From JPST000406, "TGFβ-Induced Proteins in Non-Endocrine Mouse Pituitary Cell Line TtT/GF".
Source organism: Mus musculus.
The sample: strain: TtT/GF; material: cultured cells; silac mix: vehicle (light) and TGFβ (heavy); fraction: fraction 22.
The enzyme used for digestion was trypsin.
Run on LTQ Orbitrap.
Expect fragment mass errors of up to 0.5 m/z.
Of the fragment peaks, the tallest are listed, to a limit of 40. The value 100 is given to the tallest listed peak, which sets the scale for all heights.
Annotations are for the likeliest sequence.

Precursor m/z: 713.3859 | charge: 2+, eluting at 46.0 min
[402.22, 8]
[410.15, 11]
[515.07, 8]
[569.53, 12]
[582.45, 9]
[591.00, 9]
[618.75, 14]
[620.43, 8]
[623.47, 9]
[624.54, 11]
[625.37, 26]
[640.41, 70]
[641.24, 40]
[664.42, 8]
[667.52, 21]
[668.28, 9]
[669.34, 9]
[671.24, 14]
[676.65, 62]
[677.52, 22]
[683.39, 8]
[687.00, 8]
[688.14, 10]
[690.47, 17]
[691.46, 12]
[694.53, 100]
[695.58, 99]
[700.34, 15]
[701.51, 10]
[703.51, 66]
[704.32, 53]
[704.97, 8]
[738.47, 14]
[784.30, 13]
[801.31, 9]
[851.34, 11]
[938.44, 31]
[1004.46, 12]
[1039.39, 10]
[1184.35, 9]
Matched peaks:
m/z 410.15: y4+
m/z 625.37: y6+
m/z 738.47: y7+
m/z 851.34: y8+
m/z 938.44: y9+
m/z 1039.39: y10+
m/z 688.14: b7+
m/z 801.31: b8+
m/z 671.24: b7-NH3+
m/z 784.30: b8-NH3+
m/z 1184.35: b12-H2O+
Hits: {"GNNTTSLLSQSVAK(+6)": "strong, 90%"}
Modified residues: a heavy SILAC label on K14
Elemental formula: C52[13C]6H102N18O23
Monoisotopic mass: 1424.7567 Da
Backbone bonds with an ion: 6 of 13
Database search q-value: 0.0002
Protein: Cytochrome b-c1 complex subunit 2, mitochondrial (Uqcrc2, Q9DB77)
Position in protein: 302-315
Organism: Mus musculus
Neutral mass: 1424.757 Da